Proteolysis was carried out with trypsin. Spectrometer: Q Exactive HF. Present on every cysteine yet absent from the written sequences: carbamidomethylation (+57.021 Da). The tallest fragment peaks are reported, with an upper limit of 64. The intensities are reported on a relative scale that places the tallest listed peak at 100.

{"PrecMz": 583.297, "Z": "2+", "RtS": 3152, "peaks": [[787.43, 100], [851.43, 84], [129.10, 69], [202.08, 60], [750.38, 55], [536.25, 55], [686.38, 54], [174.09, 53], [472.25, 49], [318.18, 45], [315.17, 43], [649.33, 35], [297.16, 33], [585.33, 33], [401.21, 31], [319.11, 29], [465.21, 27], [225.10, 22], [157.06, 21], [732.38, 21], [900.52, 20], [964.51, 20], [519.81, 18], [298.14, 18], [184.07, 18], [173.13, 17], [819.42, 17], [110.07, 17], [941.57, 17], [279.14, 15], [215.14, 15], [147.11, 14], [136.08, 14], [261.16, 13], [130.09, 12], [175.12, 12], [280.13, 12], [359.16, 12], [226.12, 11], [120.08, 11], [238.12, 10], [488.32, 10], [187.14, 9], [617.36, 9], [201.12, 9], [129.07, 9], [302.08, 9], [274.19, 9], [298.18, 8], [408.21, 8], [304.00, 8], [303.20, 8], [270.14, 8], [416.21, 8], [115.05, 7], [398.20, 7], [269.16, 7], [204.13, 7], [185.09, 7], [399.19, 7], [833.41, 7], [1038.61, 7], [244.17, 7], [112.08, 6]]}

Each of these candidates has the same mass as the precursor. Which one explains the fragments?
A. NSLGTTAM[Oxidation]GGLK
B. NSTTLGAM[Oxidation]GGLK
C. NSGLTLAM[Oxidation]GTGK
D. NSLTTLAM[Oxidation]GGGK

Choice D, NSLTTLAM[Oxidation]GGGK. b and y ion matches: 5 for A, 4 for B, 4 for C and 13 for D.

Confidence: very high, 99%
Explained peaks: 115.05 -> int GG, 129.10 -> y1-H2O, 130.09 -> y1-NH3, 147.11 -> y1, 173.13 -> int SL-CO, 174.09 -> a2, 184.07 -> b2-H2O, 187.14 -> int LT-CO, 201.12 -> int SL, 202.08 -> b2, 204.13 -> y2, 215.14 -> int LT, 261.16 -> y3, 297.16 -> b3-H2O, 298.14 -> b3-NH3, 315.17 -> b3, 318.18 -> y4, 398.20 -> b4-H2O, 399.19 -> b4-NH3, 401.21 -> y5-CH4SO, 416.21 -> b4, 465.21 -> y5, 472.25 -> y6-CH4SO, 536.25 -> y6, 585.33 -> y7-CH4SO, 649.33 -> y7, 686.38 -> y8-CH4SO, 750.38 -> y8, 787.43 -> y9-CH4SO, 833.41 -> y9-H2O, 851.43 -> y9, 900.52 -> y10-CH4SO, 964.51 -> y10